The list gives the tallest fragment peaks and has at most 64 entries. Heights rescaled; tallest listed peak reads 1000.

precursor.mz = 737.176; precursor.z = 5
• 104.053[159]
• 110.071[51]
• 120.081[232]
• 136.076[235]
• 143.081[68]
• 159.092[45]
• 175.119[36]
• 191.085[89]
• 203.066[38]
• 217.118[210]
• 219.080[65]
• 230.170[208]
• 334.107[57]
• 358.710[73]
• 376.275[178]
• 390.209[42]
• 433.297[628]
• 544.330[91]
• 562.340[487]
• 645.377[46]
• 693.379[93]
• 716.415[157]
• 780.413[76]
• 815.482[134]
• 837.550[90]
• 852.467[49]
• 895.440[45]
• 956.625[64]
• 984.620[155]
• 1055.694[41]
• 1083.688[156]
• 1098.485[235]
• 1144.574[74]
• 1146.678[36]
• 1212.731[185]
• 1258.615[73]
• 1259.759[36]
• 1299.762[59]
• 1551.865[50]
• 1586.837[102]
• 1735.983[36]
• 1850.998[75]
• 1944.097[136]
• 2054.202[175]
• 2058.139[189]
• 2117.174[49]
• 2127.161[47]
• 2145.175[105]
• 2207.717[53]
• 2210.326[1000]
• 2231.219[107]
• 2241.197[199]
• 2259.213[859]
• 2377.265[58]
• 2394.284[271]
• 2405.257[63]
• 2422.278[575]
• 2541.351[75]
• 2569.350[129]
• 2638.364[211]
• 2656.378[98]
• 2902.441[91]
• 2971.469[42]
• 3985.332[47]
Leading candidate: [+229.1629]-RPIIQFVESGDDK[+229.1629]NSNYFSMDSMEGK[+229.1629] (prob. 99%)
Mods: a TMT 6/10/11-plex tag on the N-terminus, a TMT 6/10/11-plex tag on K13 and a TMT 6/10/11-plex tag on K26
Intensity explained: 70%
Bond coverage: 19 of 25
Species: Homo sapiens
Precursor neutral mass: 3680.844 Da
Residues whose order the peaks leave open: R1-Q5, G10-D12
Peaks accounted for:
• 104.053[159] = immonium M
• 110.071[51] = none
• 120.081[232] = immonium F
• 136.076[235] = immonium Y
• 143.081[68] = none
• 159.092[45] = none
• 175.119[36] = none
• 191.085[89] = SM-CO internal
• 203.066[38] = DS internal
• 217.118[210] = none
• 219.080[65] = SM internal
• 230.170[208] = cleaved tag
• 334.107[57] = SMD internal
• 358.710[73] = none
• 376.275[178] = y1
• 390.209[42] = none
• 433.297[628] = y2
• 544.330[91] = y3-H2O
• 562.340[487] = y3
• 645.377[46] = none
• 693.379[93] = y4
• 716.415[157] = none
• 780.413[76] = y5
• 815.482[134] = none
• 837.550[90] = b5
• 852.467[49] = none
• 895.440[45] = y6
• 956.625[64] = a6
• 984.620[155] = b6
• 1055.694[41] = a7
• 1083.688[156] = b7
• 1098.485[235] = none
• 1144.574[74] = none
• 1146.678[36] = none
• 1212.731[185] = b8
• 1258.615[73] = none
• 1259.759[36] = none
• 1299.762[59] = b9
• 1551.865[50] = none
• 1586.837[102] = b12
• 1735.983[36] = none
• 1850.998[75] = none
• 1944.097[136] = b13
• 2054.202[175] = none
• 2058.139[189] = b14
• 2117.174[49] = a15
• 2127.161[47] = b15-H2O
• 2145.175[105] = b15
• 2207.717[53] = none
• 2210.326[1000] = none
• 2231.219[107] = a16
• 2241.197[199] = b16-H2O
• 2259.213[859] = b16
• 2377.265[58] = none
• 2394.284[271] = a17
• 2405.257[63] = b17-NH3
• 2422.278[575] = b17
• 2541.351[75] = a18
• 2569.350[129] = b18
• 2638.364[211] = b19-H2O
• 2656.378[98] = b19
• 2902.441[91] = b21
• 2971.469[42] = b22-H2O
• 3985.332[47] = none

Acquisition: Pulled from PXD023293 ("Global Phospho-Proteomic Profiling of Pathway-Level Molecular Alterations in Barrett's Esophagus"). Species of origin: Homo sapiens. Experimental condition: material: esophageal biopsy; multiplexed: Barrett's esophagus, paired adjacent normal and non-Barrett's control biopsies. Proteolytic enzyme: trypsin. Mass spectrometer: Q Exactive HF-X. Peaks come from MaxQuant's processed lists, in which most multiply charged fragments are given as 1+.